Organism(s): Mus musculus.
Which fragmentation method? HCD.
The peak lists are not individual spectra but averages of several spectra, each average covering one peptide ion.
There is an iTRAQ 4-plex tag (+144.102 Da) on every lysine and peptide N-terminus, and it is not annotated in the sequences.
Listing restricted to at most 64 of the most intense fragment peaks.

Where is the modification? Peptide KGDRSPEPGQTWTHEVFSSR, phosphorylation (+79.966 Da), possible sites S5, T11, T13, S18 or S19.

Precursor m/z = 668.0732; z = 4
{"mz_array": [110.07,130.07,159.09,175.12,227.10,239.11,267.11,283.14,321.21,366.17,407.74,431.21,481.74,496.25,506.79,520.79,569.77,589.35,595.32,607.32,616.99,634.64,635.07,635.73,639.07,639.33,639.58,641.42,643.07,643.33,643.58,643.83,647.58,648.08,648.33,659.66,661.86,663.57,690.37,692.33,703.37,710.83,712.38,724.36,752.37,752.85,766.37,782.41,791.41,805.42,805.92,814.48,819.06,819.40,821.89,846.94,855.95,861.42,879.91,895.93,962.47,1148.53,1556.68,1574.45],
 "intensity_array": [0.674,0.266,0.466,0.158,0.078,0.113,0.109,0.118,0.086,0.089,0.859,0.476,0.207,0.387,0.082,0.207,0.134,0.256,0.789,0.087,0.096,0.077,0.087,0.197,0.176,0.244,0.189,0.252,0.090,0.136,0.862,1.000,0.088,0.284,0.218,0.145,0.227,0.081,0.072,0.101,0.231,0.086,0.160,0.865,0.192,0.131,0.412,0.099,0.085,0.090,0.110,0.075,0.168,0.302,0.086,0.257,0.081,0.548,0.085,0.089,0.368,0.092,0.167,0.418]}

The modified site is S5, giving KGDRS(+79.97)PEPGQTWTHEVFSSR. Localization to S5 is in line with b7^2 at 569.77 and y13^2 at 766.37; localization to T11 is not. Agreement with y8^2 at 481.74, y13^2 at 766.37 and y8 at 962.47 is found for S5 but not for T13. S5 accounts for y5 at 595.32, y6 at 724.36 and y7 at 861.42, which S18 cannot do.

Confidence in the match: near certain
Peak labels:
- 643.83: precursor-H3PO4^4+i
- 724.36: y6
- 643.58: precursor-H3PO4^4
- 407.74: b5-H3PO4^2
- 595.32: y5
- 110.07: immonium H
- 861.42: y7
- 431.21: y7^2
- 159.09: immonium W
- 766.37: y13^2
- 496.25: y4
- 962.47: y8
- 589.35: b3
- 661.86: b10-H3PO4^2
- 481.74: y8^2
- 520.79: b7-H3PO4^2
- 752.37: b11-H2O^2
- 712.38: b11-H3PO4^2
- 175.12: y1
- 569.77: b7^2
- 752.85: b11-NH3^2
- 283.14: internal PGQ
- 239.11: internal TH
- 805.92: b12-H3PO4^2+i
- 267.11: internal HE
- 692.33: b15^3
- 805.42: b12-H3PO4^2
- 366.17: internal HEV
- 895.93: b13-H2O^2
- 663.57: precursor-H2O^4
- 855.95: b13-H3PO4^2
- 227.10: internal PE
- 814.48: b5-H3PO4